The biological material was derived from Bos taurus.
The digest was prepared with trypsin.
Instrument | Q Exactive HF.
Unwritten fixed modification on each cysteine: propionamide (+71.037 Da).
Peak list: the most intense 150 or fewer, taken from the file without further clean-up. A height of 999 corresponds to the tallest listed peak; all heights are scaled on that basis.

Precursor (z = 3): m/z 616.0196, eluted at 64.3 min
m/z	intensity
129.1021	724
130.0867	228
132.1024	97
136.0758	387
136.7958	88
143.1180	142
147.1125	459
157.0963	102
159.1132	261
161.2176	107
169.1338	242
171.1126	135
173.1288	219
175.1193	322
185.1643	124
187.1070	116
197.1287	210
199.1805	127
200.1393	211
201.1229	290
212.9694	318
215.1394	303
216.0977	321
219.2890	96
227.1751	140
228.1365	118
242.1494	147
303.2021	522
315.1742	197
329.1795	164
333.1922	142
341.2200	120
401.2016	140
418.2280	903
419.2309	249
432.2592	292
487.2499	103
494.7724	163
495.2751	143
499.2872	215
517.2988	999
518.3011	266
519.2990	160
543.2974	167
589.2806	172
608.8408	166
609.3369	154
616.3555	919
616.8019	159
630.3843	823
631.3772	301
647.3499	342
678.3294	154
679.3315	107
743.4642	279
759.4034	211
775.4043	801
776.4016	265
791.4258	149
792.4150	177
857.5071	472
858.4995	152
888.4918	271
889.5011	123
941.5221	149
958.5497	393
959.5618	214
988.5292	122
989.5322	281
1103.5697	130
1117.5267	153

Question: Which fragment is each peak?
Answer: y1 147.1125, y3 303.2021, y4 418.2280, y5 517.2988, y6 630.3843, y7 743.4642, y8 857.5071, y9 958.5497, b3 333.1922, b4 432.2592, b6 647.3499, b7 775.4043, b8 888.4918, b9 989.5322, b10 1103.5697, b11^2 608.8408, y1-18 129.1021, y1-17 130.0867, y4-17 401.2016, y9-17 941.5221, b6-18^2 315.1742, b10-18^2 543.2974, b15-17^2 792.4150, internal-GV 157.0963, internal-VS-28 159.1132, internal-VS 187.1070, internal-LT-18 197.1287, internal-LL-28 199.1805, internal-LT 215.1394, internal-SQ 216.0977, internal-LL 227.1751, internal-QL 242.1494, internal-LTN 329.1795, internal-NLL 341.2200, y4 M+1 419.2309, y5 M+1 518.3011, b11^2 M+1 609.3369, b7 M+1 776.4016, b8 M+1 889.5011, y9 M+1 959.5618

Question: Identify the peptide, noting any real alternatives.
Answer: KGFVSQQLTNLLVN[Deamidated]GVK (99%)

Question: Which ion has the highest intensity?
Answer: m/z 517.2988 corresponds to y5, i.e. the last 5 residues (VNGVK), charge 1+.

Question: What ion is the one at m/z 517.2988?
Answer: The ion y5 gives the peak at m/z 517.2988; it corresponds to the last 5 residues (VNGVK), charge 1+.

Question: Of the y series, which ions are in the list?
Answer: y1, y3, y4, y5, y6, y7, y8 and y9.

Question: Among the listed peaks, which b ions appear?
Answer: b3, b4, b6, b7, b8, b9, b10 and b11.